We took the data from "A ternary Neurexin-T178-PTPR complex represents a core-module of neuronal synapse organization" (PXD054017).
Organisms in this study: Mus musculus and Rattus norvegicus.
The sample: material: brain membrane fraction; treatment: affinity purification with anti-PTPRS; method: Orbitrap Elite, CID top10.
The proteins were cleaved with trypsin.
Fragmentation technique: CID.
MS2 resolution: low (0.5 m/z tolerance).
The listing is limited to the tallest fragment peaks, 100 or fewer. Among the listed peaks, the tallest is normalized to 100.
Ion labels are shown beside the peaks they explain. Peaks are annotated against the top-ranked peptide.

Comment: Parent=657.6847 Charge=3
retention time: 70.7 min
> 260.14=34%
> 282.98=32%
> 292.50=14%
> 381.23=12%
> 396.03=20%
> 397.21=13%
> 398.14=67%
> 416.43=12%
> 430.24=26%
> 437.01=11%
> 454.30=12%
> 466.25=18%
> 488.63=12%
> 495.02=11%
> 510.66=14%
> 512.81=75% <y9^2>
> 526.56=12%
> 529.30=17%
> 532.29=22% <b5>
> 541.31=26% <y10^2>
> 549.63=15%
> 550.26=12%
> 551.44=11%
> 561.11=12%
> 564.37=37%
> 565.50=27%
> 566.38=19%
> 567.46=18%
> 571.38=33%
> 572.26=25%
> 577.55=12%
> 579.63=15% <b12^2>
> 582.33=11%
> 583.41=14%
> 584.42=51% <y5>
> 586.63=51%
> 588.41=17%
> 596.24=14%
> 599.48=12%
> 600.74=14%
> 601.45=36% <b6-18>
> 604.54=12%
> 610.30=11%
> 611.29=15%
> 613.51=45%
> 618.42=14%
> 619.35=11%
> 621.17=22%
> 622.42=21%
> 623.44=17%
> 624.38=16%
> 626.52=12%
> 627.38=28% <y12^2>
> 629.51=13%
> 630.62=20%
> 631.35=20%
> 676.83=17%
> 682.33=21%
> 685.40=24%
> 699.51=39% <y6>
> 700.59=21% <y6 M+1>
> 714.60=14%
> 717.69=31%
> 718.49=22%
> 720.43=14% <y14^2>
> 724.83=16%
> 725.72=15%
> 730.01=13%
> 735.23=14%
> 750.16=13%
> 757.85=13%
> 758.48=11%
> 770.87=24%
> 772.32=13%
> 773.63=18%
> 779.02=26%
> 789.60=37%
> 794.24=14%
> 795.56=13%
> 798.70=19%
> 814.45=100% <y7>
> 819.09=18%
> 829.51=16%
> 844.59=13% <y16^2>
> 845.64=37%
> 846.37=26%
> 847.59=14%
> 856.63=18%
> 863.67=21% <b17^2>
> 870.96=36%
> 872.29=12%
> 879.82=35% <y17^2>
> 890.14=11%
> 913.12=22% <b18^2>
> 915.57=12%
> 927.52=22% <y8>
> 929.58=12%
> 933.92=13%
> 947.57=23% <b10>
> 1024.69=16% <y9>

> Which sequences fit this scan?
VLAFTSVGDGPLS(+27.99)DPIQVK
Confidence: high, 90%

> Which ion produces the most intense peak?
m/z 814.45 is due to y7, that is, the last 7 residues (SDPIQVK), charge 1+.

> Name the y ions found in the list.
y5, y6, y7, y8, y9, y10, y12, y14, y16 and y17.